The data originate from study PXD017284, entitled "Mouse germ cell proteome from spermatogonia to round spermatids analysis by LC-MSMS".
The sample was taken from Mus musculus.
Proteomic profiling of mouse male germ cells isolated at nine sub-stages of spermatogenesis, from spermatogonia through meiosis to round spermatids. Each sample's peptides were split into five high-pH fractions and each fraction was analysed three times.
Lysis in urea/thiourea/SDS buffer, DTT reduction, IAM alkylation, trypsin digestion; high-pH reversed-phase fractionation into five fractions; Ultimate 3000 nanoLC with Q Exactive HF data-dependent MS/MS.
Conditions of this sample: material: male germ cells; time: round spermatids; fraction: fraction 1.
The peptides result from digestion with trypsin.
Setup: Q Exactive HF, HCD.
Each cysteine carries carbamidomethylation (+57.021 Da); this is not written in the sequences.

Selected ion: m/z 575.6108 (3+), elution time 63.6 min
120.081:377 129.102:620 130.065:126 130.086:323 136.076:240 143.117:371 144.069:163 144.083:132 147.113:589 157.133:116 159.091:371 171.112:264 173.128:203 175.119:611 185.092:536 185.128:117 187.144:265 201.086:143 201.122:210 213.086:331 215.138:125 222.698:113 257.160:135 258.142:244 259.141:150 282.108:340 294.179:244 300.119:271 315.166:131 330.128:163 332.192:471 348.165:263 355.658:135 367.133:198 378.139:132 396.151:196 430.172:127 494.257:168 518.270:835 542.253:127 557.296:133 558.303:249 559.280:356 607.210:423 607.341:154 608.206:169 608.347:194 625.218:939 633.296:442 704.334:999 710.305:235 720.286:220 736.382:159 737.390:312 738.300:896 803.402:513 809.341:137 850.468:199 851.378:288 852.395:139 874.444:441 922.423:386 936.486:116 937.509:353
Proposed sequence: EEHNDILAVADWGQK
Estimated probability: 99%
PTMs: none
Cleavages seen: 10 of 14
From protein: Intraflagellar transport protein 122 homolog (Ift122, Q6NWV3)
Organism: Mus musculus
Peak annotations: [(129.102, "y1-H2O"), (130.086, "y1-NH3"), (143.117, "AV-CO internal"), (147.113, "y1"), (157.133, "LA-CO internal"), (159.091, "imm(W)"), (171.112, "AV internal"), (185.128, "LA internal"), (257.160, "y2-H2O"), (258.142, "y2-NH3"), (315.166, "y3-NH3"), (332.192, "y3"), (367.133, "HND internal"), (378.139, "b3-H2O"), (396.151, "b3"), (430.172, "ADWG internal"), (494.257, "y9(2+)"), (518.270, "y4"), (607.210, "b5-H2O"), (625.218, "b5"), (633.296, "y5"), (704.334, "y6"), (710.305, "a6"), (720.286, "b6-H2O"), (738.300, "b6"), (803.402, "y7"), (851.378, "b7"), (874.444, "y8"), (922.423, "b8")]